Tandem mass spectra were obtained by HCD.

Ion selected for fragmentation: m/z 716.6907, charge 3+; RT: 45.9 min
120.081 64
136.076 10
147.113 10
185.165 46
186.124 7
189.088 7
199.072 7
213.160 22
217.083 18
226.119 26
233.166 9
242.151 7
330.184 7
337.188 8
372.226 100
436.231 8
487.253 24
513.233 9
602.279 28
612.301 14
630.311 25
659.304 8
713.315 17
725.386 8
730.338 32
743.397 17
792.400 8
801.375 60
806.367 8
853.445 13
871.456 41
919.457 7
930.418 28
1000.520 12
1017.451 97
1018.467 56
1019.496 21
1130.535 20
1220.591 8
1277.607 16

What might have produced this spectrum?
LVGSGSEIQFLSEAQDDPQK
Conf.: confident

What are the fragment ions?
* 147.113 = y1+ +K
* 372.226 = y3+ +PQ
* 487.253 = y4+ +D
* 602.279 = y5+ +D
* 730.338 = y6+ +Q
* 801.375 = y7+ +A
* 930.418 = y8+ +E
* 1017.451 = y9+ +S
* 1130.535 = y10+ +L
* 1277.607 = y11+ +F
* 213.160 = b2+ +LV
* 630.311 = b7+
* 743.397 = b8+ +I
* 871.456 = b9+ +Q
* 713.315 = y6-NH3+
* 612.301 = b7-H2O+
* 725.386 = b8-H2O+
* 853.445 = b9-H2O+
* 1000.520 = b10-H2O+
* 185.165 = a2+
* 189.088 = int SE-CO
* 199.072 = int SE-H2O
* 217.083 = int SE
* 226.119 = int PQ
* 242.151 = int IQ
* 120.081 = Imm-F

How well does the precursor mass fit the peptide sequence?
The mass error is +5.6 ppm, as the calculated m/z is 716.6867.

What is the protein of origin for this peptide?
UDP-glucuronic acid decarboxylase 1 (UXS1, Q8NBZ7), residues 341 to 360.

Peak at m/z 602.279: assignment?
m/z 602.279 is identified as y5+, representing the last 5 residues (DDPQK), charge 1+.